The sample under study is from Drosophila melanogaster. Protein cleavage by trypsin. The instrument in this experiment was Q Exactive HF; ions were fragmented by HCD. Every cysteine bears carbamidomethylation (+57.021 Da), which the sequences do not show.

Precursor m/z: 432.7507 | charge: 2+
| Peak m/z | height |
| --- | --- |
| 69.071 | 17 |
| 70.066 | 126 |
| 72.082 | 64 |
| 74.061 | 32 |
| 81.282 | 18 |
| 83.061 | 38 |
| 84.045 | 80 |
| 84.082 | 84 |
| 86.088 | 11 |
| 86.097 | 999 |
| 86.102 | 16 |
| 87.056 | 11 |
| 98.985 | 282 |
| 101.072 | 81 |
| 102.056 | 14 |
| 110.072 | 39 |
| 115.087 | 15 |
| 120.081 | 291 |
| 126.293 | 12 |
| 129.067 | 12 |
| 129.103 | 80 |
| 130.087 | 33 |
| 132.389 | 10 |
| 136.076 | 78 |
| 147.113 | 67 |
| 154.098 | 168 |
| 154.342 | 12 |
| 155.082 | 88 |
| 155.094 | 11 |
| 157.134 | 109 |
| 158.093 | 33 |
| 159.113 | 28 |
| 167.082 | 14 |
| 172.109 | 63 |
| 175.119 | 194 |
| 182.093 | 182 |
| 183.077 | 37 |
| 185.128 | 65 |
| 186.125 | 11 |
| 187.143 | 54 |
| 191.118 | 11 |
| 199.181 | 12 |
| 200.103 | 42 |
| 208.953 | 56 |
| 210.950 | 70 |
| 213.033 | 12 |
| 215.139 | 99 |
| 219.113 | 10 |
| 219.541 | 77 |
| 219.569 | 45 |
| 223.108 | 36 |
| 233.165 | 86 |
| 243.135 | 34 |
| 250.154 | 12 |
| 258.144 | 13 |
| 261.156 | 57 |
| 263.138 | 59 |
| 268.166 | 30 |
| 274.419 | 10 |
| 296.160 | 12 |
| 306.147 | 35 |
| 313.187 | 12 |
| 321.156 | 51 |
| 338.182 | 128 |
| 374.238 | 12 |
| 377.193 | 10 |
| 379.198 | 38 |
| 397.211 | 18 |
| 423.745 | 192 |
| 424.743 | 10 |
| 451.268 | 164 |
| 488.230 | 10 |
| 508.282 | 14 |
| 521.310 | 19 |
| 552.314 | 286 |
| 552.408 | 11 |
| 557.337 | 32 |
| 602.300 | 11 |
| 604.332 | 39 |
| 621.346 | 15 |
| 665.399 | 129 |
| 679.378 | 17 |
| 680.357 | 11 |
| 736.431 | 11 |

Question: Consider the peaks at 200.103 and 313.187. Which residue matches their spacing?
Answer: The spacing of 113.084 matches leucine or isoleucine (L/I), whose residue mass is 113.084.

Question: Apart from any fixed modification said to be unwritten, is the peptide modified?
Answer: No, there is none to report.

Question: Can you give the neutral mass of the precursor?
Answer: From (m/z − 1.00728) × 2 we get 863.487 Da.

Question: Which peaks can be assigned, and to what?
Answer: y1 +R (175.119); y2 +Y (338.182); y3 +L (451.268); y4 +T (552.314); y5 +I (665.399); y6 +A (736.431); b2 +QA (200.103); b3 +I (313.187); y1-NH3 (158.093); y2-NH3 (321.156); b2-H2O (182.093); b2-NH3 (183.077); b3-NH3 (296.160); b4-NH3 (397.211); a1 (101.072); a2 (172.109); p-H2O 2+ (423.745); internal AI-CO (157.134); internal AI (185.128); internal IT-CO (187.143); internal IT (215.139); Imm-T (74.061); Imm-Q-NH3 (84.045); Imm-L/I (86.097); Imm-Y (136.076)

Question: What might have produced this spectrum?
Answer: QAITLYR
Confidence in the match: 99%

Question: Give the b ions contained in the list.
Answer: b2 and b3.

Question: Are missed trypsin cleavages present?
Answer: Zero.